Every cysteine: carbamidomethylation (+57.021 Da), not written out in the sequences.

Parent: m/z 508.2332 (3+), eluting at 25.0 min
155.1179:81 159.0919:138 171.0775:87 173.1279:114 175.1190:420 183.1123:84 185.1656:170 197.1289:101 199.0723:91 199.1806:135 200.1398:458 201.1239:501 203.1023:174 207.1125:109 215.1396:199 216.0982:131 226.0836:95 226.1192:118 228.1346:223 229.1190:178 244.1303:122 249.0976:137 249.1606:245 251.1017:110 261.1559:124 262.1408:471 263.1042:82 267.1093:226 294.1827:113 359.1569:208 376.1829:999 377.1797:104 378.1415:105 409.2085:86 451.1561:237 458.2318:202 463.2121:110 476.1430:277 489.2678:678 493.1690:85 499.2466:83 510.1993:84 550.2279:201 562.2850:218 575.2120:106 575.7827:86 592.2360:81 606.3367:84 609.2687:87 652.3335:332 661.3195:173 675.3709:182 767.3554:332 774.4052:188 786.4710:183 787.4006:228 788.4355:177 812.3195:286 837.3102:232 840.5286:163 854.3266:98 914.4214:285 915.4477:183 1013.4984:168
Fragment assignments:
ion	m/z
y2 +DK	262.1408
y3 +N	376.1829
y4 +I	489.2678
y5 +Y	652.3335
y6 +D	767.3554
y7 +F	914.4214
y8 +V	1013.4984
y9^2 +H	575.7827
b4	510.1993
b5 +V	609.2687
y2-18	244.1303
y3-17	359.1569
b2-18	226.0836
b4-17	493.1690
b5-17	592.2360
b7-17	854.3266
a2	216.0982
Leading candidate: NEEHVFDYINDK
Estimated probability: 99%
Runners-up: none in contention
PTMs: none; Elemental formula: C67H95N17O24; Calculated monoisotopic mass: 1521.6736 Da; Mass error: +2.7 ppm; Matched intensity: 35%; Measured neutral mass: 1521.678 Da; Stretches of unproven order: N1-E3, D11-K12

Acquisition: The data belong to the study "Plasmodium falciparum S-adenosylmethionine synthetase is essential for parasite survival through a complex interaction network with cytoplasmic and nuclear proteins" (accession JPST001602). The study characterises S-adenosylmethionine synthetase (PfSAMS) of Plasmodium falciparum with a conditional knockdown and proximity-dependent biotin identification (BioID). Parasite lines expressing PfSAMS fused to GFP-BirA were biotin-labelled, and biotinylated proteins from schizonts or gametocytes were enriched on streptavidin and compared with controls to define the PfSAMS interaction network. Recorded for this sample: organism: Plasmodium falciparum; strain: NF54; extract: streptavidin pull-down of biotinylated proteins; method: nanoLC-MS/MS Orbitrap Exploris 480 DDA positive mode. Peptides were generated by digestion with trypsin. Peptides were fragmented with HCD.